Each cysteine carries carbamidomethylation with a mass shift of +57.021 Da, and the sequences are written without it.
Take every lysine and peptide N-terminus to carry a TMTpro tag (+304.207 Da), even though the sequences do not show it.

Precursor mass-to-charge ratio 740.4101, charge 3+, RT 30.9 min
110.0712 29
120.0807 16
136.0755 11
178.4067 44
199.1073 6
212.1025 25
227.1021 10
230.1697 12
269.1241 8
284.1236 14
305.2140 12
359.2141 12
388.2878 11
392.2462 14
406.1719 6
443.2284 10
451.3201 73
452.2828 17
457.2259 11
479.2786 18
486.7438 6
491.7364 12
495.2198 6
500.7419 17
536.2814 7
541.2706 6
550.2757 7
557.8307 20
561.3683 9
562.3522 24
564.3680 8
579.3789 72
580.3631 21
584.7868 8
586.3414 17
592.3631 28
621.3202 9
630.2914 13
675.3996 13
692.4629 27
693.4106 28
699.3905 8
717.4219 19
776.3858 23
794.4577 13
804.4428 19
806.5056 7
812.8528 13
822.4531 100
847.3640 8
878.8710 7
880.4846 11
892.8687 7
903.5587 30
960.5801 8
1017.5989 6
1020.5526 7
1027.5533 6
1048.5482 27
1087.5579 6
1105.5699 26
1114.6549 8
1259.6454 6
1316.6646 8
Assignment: SSITEPEGPGGPNIQK
Estimated confidence: 99%
Also possible: -
Molecular formula: C84[13C]14H161N21[15N]4O32
Calculated monoisotopic mass: 2218.2091 Da
Precursor mass error: -0.3 ppm
Bonds covered: 14 of 15
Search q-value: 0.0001
Protein: Apoptosis-stimulating of p53 protein 1 (PPP1R13B, Q96KQ4)
Location: 709-724
Neutral mass: 2218.208 Da
Explained peaks:
110.0712 29 ?
120.0807 16 ?
136.0755 11 ?
178.4067 44 ?
199.1073 6 EP-CO internal
212.1025 25 PN internal
227.1021 10 EP internal
230.1697 12 ?
269.1241 8 GPN internal
284.1236 14 PEG internal
305.2140 12 intact tag
359.2141 12 ?
388.2878 11 ?
392.2462 14 b1
406.1719 6 ?
443.2284 10 ?
451.3201 73 y1
452.2828 17 y5++
457.2259 11 ?
479.2786 18 b2
486.7438 6 ?
491.7364 12 ?
495.2198 6 PEGPGG internal
500.7419 17 ?
536.2814 7 PGGPNI internal
541.2706 6 ?
550.2757 7 ?
557.8307 20 y8++
561.3683 9 y2-H2O
562.3522 24 y2-NH3
564.3680 8 a3
579.3789 72 y2
580.3631 21 ?
584.7868 8 ?
586.3414 17 y9++
592.3631 28 b3
621.3202 9 ?
630.2914 13 ?
675.3996 13 b4-H2O
692.4629 27 y3
693.4106 28 b4
699.3905 8 y11++
717.4219 19 ?
776.3858 23 ?
794.4577 13 a5
804.4428 19 b5-H2O
806.5056 7 y4
812.8528 13 ?
822.4531 100 b5
847.3640 8 ?
878.8710 7 ?
880.4846 11 ?
892.8687 7 ?
903.5587 30 y5
960.5801 8 y6
1017.5989 6 y7
1020.5526 7 a7
1027.5533 6 ?
1048.5482 27 b7
1087.5579 6 b8-H2O
1105.5699 26 b8
1114.6549 8 y8
1259.6454 6 b10
1316.6646 8 b11

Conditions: The sample under study is from Homo sapiens. The peptides come from proteins digested with trypsin. How were the spectra acquired? On Orbitrap Fusion Lumos, using HCD.